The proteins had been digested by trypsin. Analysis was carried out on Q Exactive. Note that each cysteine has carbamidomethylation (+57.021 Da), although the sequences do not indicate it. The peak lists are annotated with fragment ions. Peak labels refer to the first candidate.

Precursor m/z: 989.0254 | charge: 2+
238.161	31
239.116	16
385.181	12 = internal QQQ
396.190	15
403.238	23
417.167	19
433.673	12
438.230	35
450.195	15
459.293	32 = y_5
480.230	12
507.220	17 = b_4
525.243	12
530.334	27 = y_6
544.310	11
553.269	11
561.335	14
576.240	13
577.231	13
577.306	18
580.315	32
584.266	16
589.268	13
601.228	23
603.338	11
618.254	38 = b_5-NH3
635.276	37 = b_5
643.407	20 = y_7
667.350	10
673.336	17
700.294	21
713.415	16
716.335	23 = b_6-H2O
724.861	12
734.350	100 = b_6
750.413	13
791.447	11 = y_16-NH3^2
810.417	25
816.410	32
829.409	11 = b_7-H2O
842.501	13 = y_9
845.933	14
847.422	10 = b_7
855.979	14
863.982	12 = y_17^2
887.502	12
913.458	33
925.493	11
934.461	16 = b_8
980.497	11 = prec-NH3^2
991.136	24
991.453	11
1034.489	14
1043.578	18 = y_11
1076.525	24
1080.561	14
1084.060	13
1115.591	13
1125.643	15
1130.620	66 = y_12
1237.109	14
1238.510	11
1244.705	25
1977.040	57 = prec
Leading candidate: SYQQQVLSNSQALAGALAK
Estimated probability: 0.99
Close rivals: nothing close
Modifications: none; Elemental formula: C85H141N25O29; Monoisotopic mass: 1976.0327 Da; Error: +1.8 ppm; Matched intensity: 41%; Bond coverage: 10 of 18; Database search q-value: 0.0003; Protein match: Serine hydroxymethyltransferase (shmt, Q8W4V3); Position in protein: 361-379; Protein's organism: Chlamydomonas reinhardtii; Residues whose order the peaks leave open: S1-Y2, N9-S10, Q11-A12, G15-K19